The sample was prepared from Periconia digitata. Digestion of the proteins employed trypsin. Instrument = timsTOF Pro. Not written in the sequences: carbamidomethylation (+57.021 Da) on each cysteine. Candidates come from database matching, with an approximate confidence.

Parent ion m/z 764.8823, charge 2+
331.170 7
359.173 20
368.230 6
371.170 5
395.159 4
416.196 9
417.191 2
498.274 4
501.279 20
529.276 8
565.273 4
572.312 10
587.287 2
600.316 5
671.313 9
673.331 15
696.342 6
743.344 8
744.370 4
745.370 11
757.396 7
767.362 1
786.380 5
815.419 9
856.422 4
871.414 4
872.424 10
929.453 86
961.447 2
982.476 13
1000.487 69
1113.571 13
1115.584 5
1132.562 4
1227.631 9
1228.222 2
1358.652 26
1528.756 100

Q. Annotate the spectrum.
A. p 1528.756, y11 929.453, y12 1000.487, y16 1358.652, b4 359.173, a6 501.279, y7 673.331, y13 1113.571, y10 872.424, y15 1227.631, b5 416.196, y9 815.419, y16-NH3^2 671.313, b6 529.276, b9-H2O 696.342, b7 600.316, b11 856.422, y8 744.370

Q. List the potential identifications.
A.
1) GIMGGIAGGAAGAFGGHK - 99%